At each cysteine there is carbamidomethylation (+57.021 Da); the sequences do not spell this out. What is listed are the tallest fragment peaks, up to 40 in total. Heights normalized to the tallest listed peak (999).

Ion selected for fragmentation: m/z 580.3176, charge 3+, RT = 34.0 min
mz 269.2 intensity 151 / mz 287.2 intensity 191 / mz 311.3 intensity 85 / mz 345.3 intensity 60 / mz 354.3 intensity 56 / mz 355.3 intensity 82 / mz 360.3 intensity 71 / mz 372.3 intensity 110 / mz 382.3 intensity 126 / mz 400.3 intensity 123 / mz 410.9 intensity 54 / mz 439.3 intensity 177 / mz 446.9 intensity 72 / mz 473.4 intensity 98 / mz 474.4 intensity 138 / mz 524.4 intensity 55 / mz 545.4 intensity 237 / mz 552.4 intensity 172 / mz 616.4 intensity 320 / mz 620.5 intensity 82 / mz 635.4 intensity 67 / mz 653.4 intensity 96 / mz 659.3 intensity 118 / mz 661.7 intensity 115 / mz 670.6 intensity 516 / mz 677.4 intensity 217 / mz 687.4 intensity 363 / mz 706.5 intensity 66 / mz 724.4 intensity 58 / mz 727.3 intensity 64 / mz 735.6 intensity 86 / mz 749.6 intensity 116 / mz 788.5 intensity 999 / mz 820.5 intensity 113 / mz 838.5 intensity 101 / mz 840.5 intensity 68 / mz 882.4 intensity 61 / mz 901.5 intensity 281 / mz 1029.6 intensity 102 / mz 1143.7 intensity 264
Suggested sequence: GGTAIPVNQITAAAEVAR
Certainty: 99%
Could also be: none
Molecular formula: C74H127N23O25 | Monoisotopic mass: 1737.9373 Da | Bond coverage: 11 of 17 | Observed mass: 1737.931 Da | Order taken from the database: G1-A4, P6-V7, V16-R18
Peak identities: 788.5 is y8, 670.6 is y13 2+, 687.4 is y7, 616.4 is y6, 901.5 is y9, 1143.7 is y11, 545.4 is y5, 287.2 is b4, 269.2 is b4-H2O, 474.4 is y4, 382.3 is b5-H2O, 400.3 is b5, 820.5 is b9-H2O, 372.3 is a5, 1029.6 is y10, 838.5 is b9, 727.3 is y14 2+, 345.3 is y3, 410.9 is b9-H2O 2+

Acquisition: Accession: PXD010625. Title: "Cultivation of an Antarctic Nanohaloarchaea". Sample details: run type: fraction series; organism: Candidatus Nanohaloarchaeum antarcticus with Halorubrum lacusprofundi (enrichment co-culture); material: cells (whole cell protein extract); extract: SDS-PAGE gel slice, in-gel trypsin digest; fraction: gel slice below 52 kDa. Enzymatic digestion was performed using trypsin. For these measurements the instrument was Orbitrap Fusion Lumos. The fragment scans are low resolution (about ±0.5 m/z).